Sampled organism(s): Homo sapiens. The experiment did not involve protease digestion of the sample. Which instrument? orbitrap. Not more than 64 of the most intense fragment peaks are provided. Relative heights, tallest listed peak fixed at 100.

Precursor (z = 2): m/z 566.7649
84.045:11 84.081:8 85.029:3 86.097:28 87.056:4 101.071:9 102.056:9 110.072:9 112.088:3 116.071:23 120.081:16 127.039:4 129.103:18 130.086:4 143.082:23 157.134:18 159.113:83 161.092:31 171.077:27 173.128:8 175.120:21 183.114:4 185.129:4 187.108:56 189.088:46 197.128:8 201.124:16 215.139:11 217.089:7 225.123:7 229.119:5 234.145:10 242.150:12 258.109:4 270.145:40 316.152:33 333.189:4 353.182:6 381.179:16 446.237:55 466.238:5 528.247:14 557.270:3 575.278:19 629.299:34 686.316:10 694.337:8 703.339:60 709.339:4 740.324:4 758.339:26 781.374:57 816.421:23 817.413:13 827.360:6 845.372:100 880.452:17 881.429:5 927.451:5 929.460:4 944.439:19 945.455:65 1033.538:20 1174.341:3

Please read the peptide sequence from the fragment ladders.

For precursor m/z 566.7649 and charge 2+: neutral mass 1131.515 Da.

y ladder, read from the C-terminal end, beginning with water plus a proton (19.018):
y2 234.145: +215.127 = a gap that may be K + S (this step gives no order)
y3 381.179: +147.034 = M(+15.99)
y4 528.247: +147.068 = F
y5 629.299: +101.052 = T
y6 758.339: +129.040 = E
y7 845.372: +87.033 = S
y8 944.439: +99.067 = V
Subtracting the last y ion from MH+: 188.08 = a gap that may be S + T (this step gives no order)

Sequence with mass gaps: {188.08}VSETFM[+15.9949]{215.127}.

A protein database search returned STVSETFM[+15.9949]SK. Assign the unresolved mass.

188.08 = ST (calculated 188.080)
215.127 = SK (calculated 215.127)
The whole peptide comes to 1131.512 Da, against 1131.515 measured.

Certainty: very high
Fragment matches: 234.145 = y2, 381.179 = y3, 528.247 = y4, 629.299 = y5, 758.339 = y6, 845.372 = y7, 944.439 = y8, 189.088 = b2, 129.103 = y1-H2O, 130.086 = y1-NH3, 694.337 = y6-CH4SO, 740.324 = y6-H2O, 781.374 = y7-CH4SO, 827.360 = y7-H2O, 171.077 = b2-H2O, 270.145 = b3-H2O, 161.092 = a2, 84.045 = immonium E-H2O, 84.081 = immonium K-NH3, 102.056 = immonium E, 120.081 = immonium F
Apparently also in the isolation window: SVEIQEPSSR/2 at m/z 566.29, with 175.120 = y1, 187.108 = b2, 316.152 = b3, 446.237 = y4, 575.278 = y5, 703.339 = y6, 816.421 = y7